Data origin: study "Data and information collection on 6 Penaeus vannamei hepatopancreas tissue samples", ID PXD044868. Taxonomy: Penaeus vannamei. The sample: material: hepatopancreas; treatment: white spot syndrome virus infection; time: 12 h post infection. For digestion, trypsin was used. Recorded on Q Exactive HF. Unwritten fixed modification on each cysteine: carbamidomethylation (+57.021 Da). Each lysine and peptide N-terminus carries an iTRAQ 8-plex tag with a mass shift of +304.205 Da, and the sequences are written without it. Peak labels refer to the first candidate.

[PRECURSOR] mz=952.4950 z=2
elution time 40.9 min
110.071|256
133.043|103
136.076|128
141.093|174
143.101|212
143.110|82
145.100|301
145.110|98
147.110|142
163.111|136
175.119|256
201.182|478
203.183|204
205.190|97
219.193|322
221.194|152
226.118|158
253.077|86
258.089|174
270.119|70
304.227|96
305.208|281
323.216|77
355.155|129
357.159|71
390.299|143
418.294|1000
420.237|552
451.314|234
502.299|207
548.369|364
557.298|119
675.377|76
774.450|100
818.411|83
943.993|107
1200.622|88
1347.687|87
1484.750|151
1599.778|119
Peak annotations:
immonium H	110.071
y1	175.119
b1	420.237
y4	502.299
b2	557.298
b4	818.411
y10	1200.622
y11	1347.687
y12	1484.750
First choice: DHFNINLEDEVVR
Confidence: 99%
Modifications: only the fixed ones | Elemental formula: C76[13C]7H130N23[15N]O27 | Calculated monoisotopic mass: 1902.9742 Da | Matched intensity: 23% | Backbone bonds with an ion: 6 of 12 | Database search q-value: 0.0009 | Protein's organism: Penaeus vannamei | Measured neutral mass: 1902.975 Da | Residues the ladder does not order: I5-D9, E10-V12